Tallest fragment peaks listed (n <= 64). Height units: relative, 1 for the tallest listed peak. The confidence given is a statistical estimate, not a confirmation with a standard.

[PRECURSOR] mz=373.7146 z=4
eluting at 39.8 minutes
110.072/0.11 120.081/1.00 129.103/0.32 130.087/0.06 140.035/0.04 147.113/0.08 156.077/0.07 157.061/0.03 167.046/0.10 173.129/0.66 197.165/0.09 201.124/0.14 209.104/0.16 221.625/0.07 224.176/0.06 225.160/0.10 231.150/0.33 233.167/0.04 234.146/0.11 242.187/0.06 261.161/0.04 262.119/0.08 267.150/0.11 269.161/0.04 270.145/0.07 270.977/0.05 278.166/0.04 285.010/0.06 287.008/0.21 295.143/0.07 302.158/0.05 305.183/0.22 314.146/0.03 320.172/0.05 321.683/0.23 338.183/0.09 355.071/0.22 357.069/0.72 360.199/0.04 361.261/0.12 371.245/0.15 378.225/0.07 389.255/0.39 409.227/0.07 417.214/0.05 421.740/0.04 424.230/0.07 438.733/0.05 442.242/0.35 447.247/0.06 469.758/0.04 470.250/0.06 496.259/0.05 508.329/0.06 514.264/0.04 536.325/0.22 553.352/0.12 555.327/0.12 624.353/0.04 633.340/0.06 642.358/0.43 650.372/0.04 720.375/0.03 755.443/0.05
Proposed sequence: KIFFNSLSLHASK, 99%
Modified residues: none | Theoretical neutral mass: 1490.8245 Da | Protein's organism: Homo sapiens | Precursor neutral mass: 1490.829 Da | Order not shown by the fragments: K1-I2
Ion assignments:
y1	147.113
y2	234.146
y3	305.183
y4	442.242
y4^2	221.625
y5	555.327
y5^2	278.166
y6	642.358
y6^2	321.683
y7	755.443
y7^2	378.225
y8^2	421.740
b2	242.187
b3	389.255
b4	536.325
b5	650.372
y1-H2O	129.103
y1-NH3	130.087
y4-H2O	424.230
y5-H2O^2	269.161
y6-H2O	624.353
y9-H2O^2	469.758
y9-NH3^2	470.250
b2-H2O	224.176
b2-NH3	225.160
b3-H2O	371.245
b5-NH3	633.340
b6-NH3	720.375
b6-H2O^2	360.199
a3	361.261
a4	508.329
internal SL-CO	173.129
internal SL	201.124
internal HA	209.104
internal IF-CO	233.167
internal IF	261.161
internal FN	262.119
internal FF-CO	267.150
internal FF	295.143
internal SLH-H2O	320.172
internal SLH	338.183
H immonium	110.072
F immonium	120.081

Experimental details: Source organism: Homo sapiens. Protease used: trypsin. Method used for fragmentation: HCD.